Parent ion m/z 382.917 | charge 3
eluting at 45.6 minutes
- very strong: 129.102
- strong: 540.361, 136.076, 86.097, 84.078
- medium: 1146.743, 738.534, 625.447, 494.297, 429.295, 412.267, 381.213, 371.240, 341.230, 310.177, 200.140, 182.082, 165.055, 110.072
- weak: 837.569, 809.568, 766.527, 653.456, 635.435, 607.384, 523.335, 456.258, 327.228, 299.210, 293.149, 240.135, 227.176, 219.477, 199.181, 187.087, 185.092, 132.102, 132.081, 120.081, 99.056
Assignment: RLAAKLLAKY
Certainty: secure
Molecular formula: C54H95N15O12
Theoretical neutral mass: 1145.7285 Da
Source protein: N-acetylgalactosamine kinase (GALK2, Q01415)
Position in protein: 248-257
Species: Homo sapiens
Residues the ladder does not order: R1-A3
Fragment matches:
imm L/I 86.097
imm Y 136.076
b5 540.361
b4 412.267
y1 182.082
y2 310.177
internal-AK 200.140
y3 381.213
parent 1146.743
y4 494.297
b3 341.230
a7 738.534
b6-H2O 635.435
internal-LL-CO 199.181
b5-NH3 523.335
y5 607.384
b6 653.456
internal-LL 227.176
b6++ 327.228
b7 766.527
y2-NH3 293.149
a8 809.568
b8 837.569

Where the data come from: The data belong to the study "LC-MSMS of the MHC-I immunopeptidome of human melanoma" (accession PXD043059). The sample was taken from Homo sapiens. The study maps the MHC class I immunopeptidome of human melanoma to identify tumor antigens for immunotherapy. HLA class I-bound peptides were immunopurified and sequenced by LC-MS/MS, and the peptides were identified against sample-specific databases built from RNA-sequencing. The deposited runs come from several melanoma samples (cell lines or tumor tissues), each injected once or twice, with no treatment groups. Digestion protocol: none (no protease). Measurements were performed with orbitrap as the instrument.